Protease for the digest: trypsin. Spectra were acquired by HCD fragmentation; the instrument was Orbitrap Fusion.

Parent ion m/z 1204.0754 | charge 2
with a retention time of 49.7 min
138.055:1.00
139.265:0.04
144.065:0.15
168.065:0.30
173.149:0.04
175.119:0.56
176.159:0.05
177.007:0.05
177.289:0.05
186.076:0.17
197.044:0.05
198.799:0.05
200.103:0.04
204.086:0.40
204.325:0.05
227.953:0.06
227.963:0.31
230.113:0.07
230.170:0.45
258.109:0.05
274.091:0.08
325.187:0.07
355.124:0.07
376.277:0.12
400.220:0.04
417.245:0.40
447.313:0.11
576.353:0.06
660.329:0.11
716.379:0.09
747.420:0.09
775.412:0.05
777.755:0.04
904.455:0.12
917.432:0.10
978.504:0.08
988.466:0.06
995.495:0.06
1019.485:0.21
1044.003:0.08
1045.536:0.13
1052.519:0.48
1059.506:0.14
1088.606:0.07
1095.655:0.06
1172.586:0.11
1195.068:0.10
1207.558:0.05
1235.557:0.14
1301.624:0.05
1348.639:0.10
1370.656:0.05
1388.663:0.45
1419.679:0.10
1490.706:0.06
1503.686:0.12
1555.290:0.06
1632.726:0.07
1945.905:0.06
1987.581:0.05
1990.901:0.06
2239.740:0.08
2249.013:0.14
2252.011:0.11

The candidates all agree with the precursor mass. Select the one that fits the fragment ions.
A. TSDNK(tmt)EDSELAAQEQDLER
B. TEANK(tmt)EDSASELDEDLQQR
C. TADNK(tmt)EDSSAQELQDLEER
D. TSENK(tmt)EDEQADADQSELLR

A, that is, TSDNK(tmt)EDSELAAQEQDLER.

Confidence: almost certain
Marked peaks:
ion	m/z
y1	175.119
int AQ	200.103
int QE-CO	230.113
intact tag	230.170
int QE	258.109
y3-NH3	400.220
y3	417.245
y5	660.329
int DNK(tmt)E	716.379
a5	747.420
b5	775.412
b6	904.455
y7	917.432
y8	988.466
y15++	995.495
b7	1019.485
y16++	1052.519
y9	1059.506
y10	1172.586
precursor-H2O++	1195.068
a9	1207.558
b9	1235.557
y11	1301.624
b10	1348.639
y12-H2O	1370.656
y12	1388.663
b11	1419.679
b12	1490.706
y13	1503.686
y14	1632.726
b16	1990.901